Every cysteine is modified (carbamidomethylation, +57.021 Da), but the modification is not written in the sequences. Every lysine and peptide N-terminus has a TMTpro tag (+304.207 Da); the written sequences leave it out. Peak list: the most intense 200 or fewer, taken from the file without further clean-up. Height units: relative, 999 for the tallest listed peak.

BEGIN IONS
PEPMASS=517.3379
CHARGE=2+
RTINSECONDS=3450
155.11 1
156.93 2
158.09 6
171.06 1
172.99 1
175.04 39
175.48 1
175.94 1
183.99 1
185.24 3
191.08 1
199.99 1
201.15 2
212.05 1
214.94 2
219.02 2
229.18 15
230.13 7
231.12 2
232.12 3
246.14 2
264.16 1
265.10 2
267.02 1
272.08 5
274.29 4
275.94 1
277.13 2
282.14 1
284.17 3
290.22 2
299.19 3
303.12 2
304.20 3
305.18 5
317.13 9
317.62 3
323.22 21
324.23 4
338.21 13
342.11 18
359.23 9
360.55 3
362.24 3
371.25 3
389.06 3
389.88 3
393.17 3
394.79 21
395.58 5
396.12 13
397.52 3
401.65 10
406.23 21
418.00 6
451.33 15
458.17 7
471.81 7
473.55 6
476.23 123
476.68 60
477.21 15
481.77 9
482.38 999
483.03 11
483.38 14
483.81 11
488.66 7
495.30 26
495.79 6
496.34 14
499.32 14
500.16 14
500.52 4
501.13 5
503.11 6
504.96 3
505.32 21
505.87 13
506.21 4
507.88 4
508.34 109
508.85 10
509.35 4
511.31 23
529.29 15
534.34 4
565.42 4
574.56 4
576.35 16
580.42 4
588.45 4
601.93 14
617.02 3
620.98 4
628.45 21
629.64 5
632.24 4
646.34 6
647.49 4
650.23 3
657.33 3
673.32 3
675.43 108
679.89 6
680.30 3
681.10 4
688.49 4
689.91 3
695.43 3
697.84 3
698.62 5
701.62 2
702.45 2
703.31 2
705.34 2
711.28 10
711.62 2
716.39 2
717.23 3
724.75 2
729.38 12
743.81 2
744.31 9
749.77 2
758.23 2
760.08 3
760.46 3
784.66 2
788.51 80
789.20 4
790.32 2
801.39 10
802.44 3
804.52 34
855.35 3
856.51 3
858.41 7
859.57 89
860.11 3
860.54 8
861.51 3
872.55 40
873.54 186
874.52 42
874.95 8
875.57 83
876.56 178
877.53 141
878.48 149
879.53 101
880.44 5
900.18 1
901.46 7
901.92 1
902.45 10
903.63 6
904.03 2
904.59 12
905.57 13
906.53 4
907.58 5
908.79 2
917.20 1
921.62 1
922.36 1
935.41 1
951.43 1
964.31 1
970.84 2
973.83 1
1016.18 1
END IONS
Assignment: TVAVLAR
Reliability: 0.90
Modifications: only the fixed ones
Chemical formula: C40[13C]7H85N11[15N]2O12
Monoisotopic mass: 1032.6616 Da
Bond coverage: 5 of 6
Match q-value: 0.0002
Fragment matches: 175.04 is y(1), 406.23 is b(1), 505.32 is b(2), 508.34 is precursor-H2O^2, 511.31 is y(5)-H2O, 628.45 is y(6), 629.64 is y(6)+i, 675.43 is b(4), 788.51 is b(5), 859.57 is b(6)

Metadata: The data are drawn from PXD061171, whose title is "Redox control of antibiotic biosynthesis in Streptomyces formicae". Sampled organism(s): Streptomyces formicae. Experimental condition: material: whole-cell biomass; medium: SFM agar; time: 5 days growth. Proteins were digested with trypsin. The spectra come from Orbitrap Eclipse, and fragmentation was by CID. Fragment m/z values are accurate only to about 0.5.